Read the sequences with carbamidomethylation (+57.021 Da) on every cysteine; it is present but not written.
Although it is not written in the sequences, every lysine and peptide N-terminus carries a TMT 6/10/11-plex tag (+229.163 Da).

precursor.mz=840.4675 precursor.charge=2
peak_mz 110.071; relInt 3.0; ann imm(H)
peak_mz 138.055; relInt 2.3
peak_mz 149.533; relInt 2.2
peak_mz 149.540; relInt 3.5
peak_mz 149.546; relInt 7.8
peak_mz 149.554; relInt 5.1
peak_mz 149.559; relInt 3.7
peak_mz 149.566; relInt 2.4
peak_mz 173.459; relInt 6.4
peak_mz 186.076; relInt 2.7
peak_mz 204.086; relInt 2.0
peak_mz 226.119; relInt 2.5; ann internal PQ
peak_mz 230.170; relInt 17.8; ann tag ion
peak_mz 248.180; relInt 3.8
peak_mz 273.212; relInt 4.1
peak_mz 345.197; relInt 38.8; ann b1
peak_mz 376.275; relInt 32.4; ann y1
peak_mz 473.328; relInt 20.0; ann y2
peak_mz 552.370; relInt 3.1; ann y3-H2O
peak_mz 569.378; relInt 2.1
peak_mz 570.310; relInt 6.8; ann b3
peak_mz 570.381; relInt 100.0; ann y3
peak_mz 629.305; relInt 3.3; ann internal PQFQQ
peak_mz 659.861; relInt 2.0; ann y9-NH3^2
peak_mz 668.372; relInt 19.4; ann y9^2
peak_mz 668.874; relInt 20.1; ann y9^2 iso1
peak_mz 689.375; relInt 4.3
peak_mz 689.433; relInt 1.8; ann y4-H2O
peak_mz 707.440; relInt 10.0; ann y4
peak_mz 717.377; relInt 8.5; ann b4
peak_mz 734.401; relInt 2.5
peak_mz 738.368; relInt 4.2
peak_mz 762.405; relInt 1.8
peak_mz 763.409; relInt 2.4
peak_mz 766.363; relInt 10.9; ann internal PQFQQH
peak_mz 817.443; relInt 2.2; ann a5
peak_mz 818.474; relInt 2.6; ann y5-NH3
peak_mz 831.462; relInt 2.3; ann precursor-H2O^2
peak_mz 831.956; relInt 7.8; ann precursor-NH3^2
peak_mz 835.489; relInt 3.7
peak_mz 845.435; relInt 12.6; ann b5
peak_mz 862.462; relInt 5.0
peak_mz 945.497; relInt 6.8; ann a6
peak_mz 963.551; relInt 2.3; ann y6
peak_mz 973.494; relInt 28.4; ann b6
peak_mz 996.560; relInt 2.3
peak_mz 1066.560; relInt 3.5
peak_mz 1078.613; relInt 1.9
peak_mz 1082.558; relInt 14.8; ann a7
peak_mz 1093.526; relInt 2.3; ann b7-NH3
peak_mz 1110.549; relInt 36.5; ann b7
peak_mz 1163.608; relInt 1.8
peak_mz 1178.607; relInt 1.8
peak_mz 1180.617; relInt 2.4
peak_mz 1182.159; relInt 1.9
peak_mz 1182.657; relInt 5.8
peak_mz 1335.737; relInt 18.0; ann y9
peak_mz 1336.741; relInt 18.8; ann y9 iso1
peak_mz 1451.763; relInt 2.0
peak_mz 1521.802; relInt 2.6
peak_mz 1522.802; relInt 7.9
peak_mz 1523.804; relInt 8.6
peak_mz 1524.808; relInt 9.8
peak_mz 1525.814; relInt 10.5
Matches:
1. DPQFQQHPPK: very high, 99%
PTMs: only the fixed ones
Mass error: +0.5 ppm
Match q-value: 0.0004
Protein's organism: Homo sapiens
Precursor neutral mass: 1678.920 Da

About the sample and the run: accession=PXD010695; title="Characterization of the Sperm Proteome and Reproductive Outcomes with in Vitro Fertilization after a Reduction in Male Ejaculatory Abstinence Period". Sample from Homo sapiens. The sample: material: sperm from semen; clinical group: normal. The protein sample was treated with trypsin for digestion. Recorded with HCD fragmentation (instrument: Orbitrap Fusion).